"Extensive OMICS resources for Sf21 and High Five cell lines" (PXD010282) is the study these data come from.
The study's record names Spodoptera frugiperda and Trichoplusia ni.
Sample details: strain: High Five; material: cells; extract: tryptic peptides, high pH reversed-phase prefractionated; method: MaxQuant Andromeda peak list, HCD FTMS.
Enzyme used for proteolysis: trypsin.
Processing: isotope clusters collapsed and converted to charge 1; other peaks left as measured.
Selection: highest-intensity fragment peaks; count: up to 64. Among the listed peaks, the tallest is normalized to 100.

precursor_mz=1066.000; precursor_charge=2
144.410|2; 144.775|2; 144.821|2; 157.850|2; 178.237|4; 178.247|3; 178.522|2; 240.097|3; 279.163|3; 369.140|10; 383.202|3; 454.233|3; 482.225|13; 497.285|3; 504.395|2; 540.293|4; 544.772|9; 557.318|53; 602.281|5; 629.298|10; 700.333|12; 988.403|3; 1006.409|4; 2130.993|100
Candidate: (pyro)-QQEIFALDDLSESDPRER (fairly high)
Chemical formula: C90H139N25O35; Calculated monoisotopic mass: 2129.9865 Da; Bond coverage: 8 of 17; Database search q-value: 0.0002; From protein: Succinate--CoA ligase [GDP-forming] subunit beta, mitochondrial (LOC113492603, A0A7E5VCC1); Position in protein: 261-278; Protein's organism: Trichoplusia ni; Neutral mass: 2129.985 Da; Residues whose order the peaks leave open: Q1-Q2, L7-D8, L10-D14, P15-R18
Marked peaks: [(240.097, "b2"), (369.140, "b3"), (383.202, "PRE internal"), (454.233, "a4"), (482.225, "b4"), (540.293, "y4-17"), (544.772, "y9^2"), (557.318, "y4"), (602.281, "y10^2"), (629.298, "b5"), (700.333, "b6"), (2130.993, "prec")]